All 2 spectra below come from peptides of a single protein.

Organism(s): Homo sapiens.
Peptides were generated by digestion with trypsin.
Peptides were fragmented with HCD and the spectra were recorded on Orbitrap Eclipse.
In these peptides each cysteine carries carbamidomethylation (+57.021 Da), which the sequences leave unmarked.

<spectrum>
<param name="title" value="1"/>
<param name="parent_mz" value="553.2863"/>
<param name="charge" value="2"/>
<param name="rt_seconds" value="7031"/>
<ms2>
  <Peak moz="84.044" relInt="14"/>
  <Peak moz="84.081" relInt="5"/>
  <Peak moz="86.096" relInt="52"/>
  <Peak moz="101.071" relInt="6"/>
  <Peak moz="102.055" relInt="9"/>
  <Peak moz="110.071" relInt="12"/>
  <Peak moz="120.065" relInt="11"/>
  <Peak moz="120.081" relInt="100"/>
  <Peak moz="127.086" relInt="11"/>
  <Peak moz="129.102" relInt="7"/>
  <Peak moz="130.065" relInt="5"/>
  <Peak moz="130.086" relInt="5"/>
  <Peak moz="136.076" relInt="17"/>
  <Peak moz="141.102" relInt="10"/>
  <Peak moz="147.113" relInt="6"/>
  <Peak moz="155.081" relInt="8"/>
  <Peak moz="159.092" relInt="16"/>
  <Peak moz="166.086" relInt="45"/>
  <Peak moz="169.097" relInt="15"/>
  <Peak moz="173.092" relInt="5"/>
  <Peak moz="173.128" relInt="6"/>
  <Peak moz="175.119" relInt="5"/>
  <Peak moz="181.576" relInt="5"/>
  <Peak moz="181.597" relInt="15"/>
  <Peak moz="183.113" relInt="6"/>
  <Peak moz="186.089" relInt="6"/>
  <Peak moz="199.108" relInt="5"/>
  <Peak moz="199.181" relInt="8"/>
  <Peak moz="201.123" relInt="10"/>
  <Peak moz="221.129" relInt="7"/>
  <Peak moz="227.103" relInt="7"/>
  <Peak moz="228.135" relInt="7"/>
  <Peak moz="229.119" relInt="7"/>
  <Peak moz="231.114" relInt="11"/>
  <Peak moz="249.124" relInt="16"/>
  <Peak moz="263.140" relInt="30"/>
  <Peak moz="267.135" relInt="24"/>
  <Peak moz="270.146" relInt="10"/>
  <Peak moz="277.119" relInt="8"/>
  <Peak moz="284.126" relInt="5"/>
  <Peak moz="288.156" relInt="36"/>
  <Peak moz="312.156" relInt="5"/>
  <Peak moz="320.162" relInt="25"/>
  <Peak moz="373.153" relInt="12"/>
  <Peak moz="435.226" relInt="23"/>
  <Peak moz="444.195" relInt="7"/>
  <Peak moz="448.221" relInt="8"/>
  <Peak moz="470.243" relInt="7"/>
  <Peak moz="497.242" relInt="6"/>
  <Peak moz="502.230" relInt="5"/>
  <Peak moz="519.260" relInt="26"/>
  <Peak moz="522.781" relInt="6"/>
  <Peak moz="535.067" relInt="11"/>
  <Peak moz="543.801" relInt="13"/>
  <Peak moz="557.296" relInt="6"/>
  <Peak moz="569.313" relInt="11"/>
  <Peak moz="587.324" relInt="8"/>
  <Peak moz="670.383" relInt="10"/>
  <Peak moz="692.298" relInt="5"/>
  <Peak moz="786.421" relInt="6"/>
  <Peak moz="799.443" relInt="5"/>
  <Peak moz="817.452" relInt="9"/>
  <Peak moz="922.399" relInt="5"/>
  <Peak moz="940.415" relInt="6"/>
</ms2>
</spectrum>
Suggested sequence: LSWTVAQGPF, very high
Peak labels: 84.044 Q-NH3 immonium, 86.096 L/I immonium, 101.071 Q immonium, 120.081 F immonium, 127.086 internal GP-CO, 155.081 internal GP, 159.092 W immonium, 166.086 y1+, 173.128 a2+, 183.113 b2-H2O+, 186.089 internal QG, 201.123 b2+, 263.140 y2+, 320.162 y3+, 448.221 y4+, 470.243 b4-H2O+, 502.230 y5-NH3+, 519.260 y5+, 569.313 b5-H2O+, 587.324 b5+, 786.421 b7+

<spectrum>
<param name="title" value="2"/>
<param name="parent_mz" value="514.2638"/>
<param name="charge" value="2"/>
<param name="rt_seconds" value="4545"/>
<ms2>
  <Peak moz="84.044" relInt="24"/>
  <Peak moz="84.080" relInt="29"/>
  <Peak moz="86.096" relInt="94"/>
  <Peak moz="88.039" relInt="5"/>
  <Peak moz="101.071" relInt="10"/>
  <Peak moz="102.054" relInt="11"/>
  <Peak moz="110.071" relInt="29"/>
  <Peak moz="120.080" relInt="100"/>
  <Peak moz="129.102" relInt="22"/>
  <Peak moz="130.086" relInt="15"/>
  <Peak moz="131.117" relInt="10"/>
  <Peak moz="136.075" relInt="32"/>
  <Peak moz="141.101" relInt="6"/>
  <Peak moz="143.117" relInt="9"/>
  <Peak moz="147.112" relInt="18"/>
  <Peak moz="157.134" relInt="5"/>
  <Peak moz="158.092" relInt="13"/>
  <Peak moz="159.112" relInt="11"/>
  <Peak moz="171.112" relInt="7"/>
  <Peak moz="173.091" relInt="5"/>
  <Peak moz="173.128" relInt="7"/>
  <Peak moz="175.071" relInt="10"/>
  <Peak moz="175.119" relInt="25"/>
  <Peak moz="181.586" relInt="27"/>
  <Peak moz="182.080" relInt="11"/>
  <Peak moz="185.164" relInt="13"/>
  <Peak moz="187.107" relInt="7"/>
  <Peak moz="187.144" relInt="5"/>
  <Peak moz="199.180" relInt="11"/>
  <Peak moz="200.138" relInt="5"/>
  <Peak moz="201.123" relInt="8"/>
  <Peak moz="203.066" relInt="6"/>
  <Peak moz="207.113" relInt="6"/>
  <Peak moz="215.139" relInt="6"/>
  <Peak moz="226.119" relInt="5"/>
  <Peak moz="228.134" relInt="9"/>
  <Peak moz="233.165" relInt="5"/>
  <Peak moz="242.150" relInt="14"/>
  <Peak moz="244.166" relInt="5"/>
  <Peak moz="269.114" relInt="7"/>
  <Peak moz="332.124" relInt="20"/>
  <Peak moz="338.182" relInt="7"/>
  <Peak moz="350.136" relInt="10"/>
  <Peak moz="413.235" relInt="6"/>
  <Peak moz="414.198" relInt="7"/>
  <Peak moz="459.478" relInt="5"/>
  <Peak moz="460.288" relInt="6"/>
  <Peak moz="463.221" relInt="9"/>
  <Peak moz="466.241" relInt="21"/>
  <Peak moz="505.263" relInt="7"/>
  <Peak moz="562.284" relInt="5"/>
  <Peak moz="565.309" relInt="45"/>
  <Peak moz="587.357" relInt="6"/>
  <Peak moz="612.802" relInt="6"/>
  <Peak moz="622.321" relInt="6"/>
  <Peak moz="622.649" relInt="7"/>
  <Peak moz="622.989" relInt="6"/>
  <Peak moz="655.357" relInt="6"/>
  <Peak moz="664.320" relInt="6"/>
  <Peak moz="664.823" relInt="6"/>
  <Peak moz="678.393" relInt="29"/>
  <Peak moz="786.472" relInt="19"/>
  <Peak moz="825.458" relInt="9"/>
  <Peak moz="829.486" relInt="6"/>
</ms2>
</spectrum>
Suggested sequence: DSFLVQYR, very high
Peak labels: 84.044 Q-NH3 immonium, 86.096 L/I immonium, 88.039 a1+, 101.071 Q immonium, 120.080 F immonium, 136.075 Y immonium, 158.092 y1-NH3+, 175.071 a2+, 175.119 y1+, 200.138 internal VQ-CO, 203.066 b2+, 228.134 internal VQ, 332.124 b3-H2O+, 338.182 y2+, 350.136 b3+, 413.235 y6++, 463.221 b4+, 466.241 y3+, 505.263 prec-H2O++, 562.284 b5+, 565.309 y4+, 678.393 y5+, 825.458 y6+

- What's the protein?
  Tenascin-X (TNXB, P22105).